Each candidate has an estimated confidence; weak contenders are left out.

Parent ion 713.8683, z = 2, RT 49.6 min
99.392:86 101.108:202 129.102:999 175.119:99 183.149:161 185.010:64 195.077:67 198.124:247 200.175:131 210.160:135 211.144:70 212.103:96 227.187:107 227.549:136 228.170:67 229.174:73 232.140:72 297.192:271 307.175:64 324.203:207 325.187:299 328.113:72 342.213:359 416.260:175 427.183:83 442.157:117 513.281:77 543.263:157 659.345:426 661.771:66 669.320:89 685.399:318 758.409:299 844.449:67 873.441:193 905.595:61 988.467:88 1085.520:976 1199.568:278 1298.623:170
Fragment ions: 1085.52 y_11 | 659.35 y_7 | 342.21 b_3 | 758.41 y_8 | 325.19 b_3-NH3 | 1199.57 y_12 | 324.20 b_3-H2O | 101.11 a_1 | 873.44 y_9 | 416.26 y_4 | 1298.62 y_13 | 543.26 y_11^2 | 210.16 b_2-H2O | 200.18 a_2 | 442.16 internal-NPDD | 175.12 y_1 | 212.10 internal-NP | 669.32 b_6 | 988.47 y_10 | 427.18 internal-PDDV | 328.11 internal-PDD | 232.14 y_2 | 211.14 b_2-NH3 | 228.17 b_2
Peptide: KVNPDDVGGEALGR - high
Mods: none; Calculated monoisotopic mass: 1425.7212 Da; Mass error: +0.6 ppm; Share of listed intensity explained: 63%; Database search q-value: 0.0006; Neutral mass: 1425.722 Da; Order taken from the database: G8-E10, A11-L12

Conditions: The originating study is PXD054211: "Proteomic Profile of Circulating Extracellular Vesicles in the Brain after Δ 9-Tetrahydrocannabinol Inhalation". Source organism: Rattus norvegicus. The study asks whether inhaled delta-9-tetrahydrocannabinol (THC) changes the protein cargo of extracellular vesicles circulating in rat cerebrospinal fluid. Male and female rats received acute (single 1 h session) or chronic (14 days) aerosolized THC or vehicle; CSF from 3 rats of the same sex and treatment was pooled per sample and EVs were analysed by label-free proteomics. Experimental condition: strain: Wistar; material: cerebrospinal fluid extracellular vesicles; extract: size-exclusion EV isolation, RIPA lysis, tryptic digest. Digested with trypsin. Run on Q Exactive HF-X.